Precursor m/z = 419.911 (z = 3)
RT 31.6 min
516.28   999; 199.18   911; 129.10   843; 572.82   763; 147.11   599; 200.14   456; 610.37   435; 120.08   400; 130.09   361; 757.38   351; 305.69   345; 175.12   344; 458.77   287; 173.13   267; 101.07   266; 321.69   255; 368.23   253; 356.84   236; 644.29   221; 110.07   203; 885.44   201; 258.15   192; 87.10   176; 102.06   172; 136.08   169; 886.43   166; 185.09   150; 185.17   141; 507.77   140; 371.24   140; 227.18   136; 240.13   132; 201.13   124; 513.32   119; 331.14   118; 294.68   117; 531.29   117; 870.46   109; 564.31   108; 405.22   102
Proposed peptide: IIDSVRGELQK
Reliability: 99%
Monoisotopic mass: 1256.7089 Da; Cleavages seen: 5 of 10; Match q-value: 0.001; Protein match: Cytoplasmic dynein 1 heavy chain 1 (DYNC1H1, Q14204); Location: 2287-2297; Precursor neutral mass: 1256.711 Da; Order not shown by the fragments: S4-E8, L9-Q10
Marked peaks: 147.11 [y1]; 458.77 [y8++]; 516.28 [y9++]; 572.82 [y10++]; 227.18 [b2]; 870.46 [b8]; 129.10 [y1-H2O]; 130.09 [y1-NH3]; 258.15 [y2-NH3]; 507.77 [y9-NH3++]; 564.31 [y10-NH3++]; 199.18 [a2]; 101.07 [immonium Q]; 102.06 [immonium E]

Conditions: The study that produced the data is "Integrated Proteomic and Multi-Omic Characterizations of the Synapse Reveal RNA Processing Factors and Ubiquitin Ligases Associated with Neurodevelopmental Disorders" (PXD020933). The study covers Homo sapiens and Mus musculus. Experimental condition: strain: hiPSC-derived induced neurons; material: induced neurons; time: 3 weeks; extract: postsynaptic density fraction. The enzyme used for digestion was trypsin. Peptides were fragmented with HCD and the spectra were recorded on Q Exactive.